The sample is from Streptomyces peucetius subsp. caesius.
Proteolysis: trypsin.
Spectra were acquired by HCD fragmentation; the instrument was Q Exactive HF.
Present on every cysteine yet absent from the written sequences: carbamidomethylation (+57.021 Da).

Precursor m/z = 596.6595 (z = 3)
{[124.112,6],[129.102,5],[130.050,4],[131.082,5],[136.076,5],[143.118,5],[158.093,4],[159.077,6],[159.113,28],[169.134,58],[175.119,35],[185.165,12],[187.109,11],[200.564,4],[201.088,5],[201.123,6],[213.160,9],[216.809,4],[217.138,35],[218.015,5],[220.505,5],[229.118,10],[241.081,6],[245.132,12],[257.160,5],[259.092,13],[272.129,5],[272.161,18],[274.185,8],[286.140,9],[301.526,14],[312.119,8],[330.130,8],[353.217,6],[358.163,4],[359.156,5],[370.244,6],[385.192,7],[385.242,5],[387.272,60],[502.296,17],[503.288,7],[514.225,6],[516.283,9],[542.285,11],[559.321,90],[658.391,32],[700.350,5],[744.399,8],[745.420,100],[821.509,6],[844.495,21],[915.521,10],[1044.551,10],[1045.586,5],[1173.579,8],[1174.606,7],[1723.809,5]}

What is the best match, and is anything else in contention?
LMSALVEEAVSVGDLVR (99%)

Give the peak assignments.
mz,ion
175.119,y1
274.185,y2
387.272,y3
502.296,y4
559.321,y5
658.391,y6
745.420,y7
844.495,y8
915.521,y9
1044.551,y10
245.132,b2
516.283,b5
744.399,b7
158.093,y1-NH3
257.160,y2-NH3
370.244,y3-NH3
542.285,y5-NH3
385.192,b4-H2O
217.138,a2
131.082,SA-CO internal
159.077,SA internal
159.113,VS-CO internal
185.165,LV-CO internal
187.109,VS internal
201.088,EA internal
201.123,VE-CO internal
213.160,LV internal
229.118,VE internal
241.081,EE-H2O internal
259.092,EE internal
272.161,SAL internal
286.140,GDL internal
312.119,EEA-H2O internal
330.130,EEA internal
358.163,VEE internal
359.156,SVGD internal